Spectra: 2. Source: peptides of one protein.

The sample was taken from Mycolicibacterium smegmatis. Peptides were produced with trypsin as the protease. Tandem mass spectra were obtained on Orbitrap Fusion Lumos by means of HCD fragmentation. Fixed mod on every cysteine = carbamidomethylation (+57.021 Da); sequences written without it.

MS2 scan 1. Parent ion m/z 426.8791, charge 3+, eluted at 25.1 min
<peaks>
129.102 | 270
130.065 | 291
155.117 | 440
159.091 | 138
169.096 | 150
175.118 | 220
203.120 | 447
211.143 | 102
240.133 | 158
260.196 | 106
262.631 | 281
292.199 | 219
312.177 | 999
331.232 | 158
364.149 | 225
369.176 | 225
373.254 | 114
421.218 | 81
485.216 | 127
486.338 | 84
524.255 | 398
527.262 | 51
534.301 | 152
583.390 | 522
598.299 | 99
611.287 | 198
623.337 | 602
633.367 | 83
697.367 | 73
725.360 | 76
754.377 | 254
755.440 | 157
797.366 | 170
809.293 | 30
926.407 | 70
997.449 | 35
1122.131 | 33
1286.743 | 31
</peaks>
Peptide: LPAAEWSPDHR, confident, 99%
Annotated peaks: 159.091 is imm W, 175.118 is y1, 211.143 is b2, 240.133 is internal PAA, 262.631 is y4(2+), 312.177 is y2, 524.255 is y4, 611.287 is y5, 797.366 is y6, 926.407 is y7, 997.449 is y8
Probable second peptide in the scan: VGDPIVVR/2 at m/z 427.76, with 369.176 is b4, 373.254 is y3, 486.338 is y4, 583.390 is y5, 755.440 is y7

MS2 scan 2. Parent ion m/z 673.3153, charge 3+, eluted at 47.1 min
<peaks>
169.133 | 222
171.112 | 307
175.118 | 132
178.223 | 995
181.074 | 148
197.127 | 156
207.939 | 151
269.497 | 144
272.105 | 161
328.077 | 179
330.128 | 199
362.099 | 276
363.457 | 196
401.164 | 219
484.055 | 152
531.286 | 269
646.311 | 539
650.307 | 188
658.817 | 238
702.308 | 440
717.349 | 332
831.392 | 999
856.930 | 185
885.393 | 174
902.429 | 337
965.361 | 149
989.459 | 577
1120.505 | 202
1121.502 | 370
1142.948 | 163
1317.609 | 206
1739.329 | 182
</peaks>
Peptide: AVMDDVAPVMSANADNLER, confident, 99%
Annotated peaks: 169.133 is internal PV-CO, 171.112 is b2, 175.118 is y1, 197.127 is internal PV, 330.128 is internal DDV, 362.099 is internal MDD, 401.164 is internal DDVA, 531.286 is y4, 646.311 is y5, 658.817 is y12(2+), 702.308 is b7, 717.349 is y6, 831.392 is y7, 902.429 is y8, 989.459 is y9, 1120.505 is y10

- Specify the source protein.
  Uncharacterized protein (MSMEG_0070, A0QNK0).

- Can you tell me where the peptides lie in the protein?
  LPAAEWSPDHR (26-36), AVMDDVAPVMSANADNLER (37-55).

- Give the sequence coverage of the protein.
  The covered part amounts to 30 of 111 residues (27%).